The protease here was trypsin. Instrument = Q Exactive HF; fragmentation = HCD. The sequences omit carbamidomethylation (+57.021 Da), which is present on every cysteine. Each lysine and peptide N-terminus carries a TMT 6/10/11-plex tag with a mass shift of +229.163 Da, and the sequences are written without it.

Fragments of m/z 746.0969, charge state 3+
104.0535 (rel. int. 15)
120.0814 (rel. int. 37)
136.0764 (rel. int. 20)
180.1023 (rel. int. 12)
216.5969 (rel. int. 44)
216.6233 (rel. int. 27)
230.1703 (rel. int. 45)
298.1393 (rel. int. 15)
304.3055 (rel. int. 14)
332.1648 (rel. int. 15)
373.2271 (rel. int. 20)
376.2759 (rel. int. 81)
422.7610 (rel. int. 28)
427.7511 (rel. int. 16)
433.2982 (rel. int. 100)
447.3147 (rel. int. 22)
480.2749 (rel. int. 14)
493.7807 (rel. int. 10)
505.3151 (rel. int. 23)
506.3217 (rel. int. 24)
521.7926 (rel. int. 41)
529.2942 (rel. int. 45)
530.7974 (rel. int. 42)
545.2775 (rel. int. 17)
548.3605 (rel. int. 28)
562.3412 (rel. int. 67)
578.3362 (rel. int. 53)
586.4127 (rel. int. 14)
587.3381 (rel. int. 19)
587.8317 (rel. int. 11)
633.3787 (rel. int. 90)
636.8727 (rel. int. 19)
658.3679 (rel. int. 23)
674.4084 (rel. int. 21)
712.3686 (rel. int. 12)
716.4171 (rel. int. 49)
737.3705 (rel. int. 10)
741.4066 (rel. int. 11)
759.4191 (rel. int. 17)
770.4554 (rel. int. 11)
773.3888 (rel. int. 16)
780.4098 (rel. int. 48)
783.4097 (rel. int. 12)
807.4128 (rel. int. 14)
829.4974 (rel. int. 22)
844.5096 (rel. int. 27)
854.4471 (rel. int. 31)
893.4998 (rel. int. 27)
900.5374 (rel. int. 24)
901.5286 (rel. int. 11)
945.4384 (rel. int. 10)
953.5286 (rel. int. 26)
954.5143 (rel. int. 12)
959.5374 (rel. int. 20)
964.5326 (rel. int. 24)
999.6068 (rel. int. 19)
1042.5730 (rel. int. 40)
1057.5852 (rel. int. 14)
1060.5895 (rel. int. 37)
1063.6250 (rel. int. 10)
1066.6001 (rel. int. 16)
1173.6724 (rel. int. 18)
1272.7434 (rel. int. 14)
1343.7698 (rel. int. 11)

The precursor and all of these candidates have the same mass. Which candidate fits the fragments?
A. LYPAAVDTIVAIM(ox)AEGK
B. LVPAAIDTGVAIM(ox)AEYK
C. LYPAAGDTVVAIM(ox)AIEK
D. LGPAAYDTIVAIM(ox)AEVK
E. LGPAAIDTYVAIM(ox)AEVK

Answer A: LYPAAVDTIVAIM(ox)AEGK. In terms of matched b and y ions, the counts are 15 for A, 1 for B, 4 for C, 1 for D and 1 for E.

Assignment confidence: firm
Identified fragments:
376.2759	y1
433.2982	y2
562.3412	y3
633.3787	y4
780.4098	y5
893.4998	y6
964.5326	y7
506.3217	b2
674.4084	b4
844.5096	b6
959.5374	b7
1060.5895	b8
1173.6724	b9
1272.7434	b10
1343.7698	b11
716.4171	y5-CH4SO
829.4974	y6-CH4SO
900.5374	y7-CH4SO
999.6068	y8-CH4SO
1042.5730	b8-H2O
332.1648	int. AIM(ox)
104.0535	M immonium
136.0764	Y immonium
230.1703	cleaved tag